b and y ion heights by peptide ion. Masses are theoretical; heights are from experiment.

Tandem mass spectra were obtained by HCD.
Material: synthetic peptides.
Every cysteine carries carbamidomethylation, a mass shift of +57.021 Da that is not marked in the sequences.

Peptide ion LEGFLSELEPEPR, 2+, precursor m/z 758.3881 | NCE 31
175.12	80	y1
243.13	490	b2
272.17	470	y2
300.16	450	b3
401.21	90	y3
447.22	240	b4
498.27	819	y4
535.28	20	y9²⁺
560.31	40	b5
627.31	320	y5
647.34	30	b6
740.39	370	y6
776.38	50	b7
869.44	290	y7
889.47	20	b8
956.47	999	y8
1069.55	490	y9
1216.62	60	y10
1273.64	340	y11
1402.68	40	y12

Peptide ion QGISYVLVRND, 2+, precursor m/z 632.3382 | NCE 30
134.04	90	y1
186.09	310	b2
299.17	370	b3
404.19	420	y3
503.26	350	y4
616.34	869	y5
715.41	719	y6
878.47	380	y7
965.51	999	y8
1078.59	190	y9
1135.61	160	y10

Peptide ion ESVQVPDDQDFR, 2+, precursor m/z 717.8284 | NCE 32
175.12	30	y1
217.08	60	b2
316.15	50	b3
322.19	220	y2
444.21	110	b4
446.69	60	y7²⁺
543.28	30	b5
565.27	100	y4
680.30	130	y5
795.33	30	y6
892.38	999	y7
991.45	150	y8
1119.51	50	y9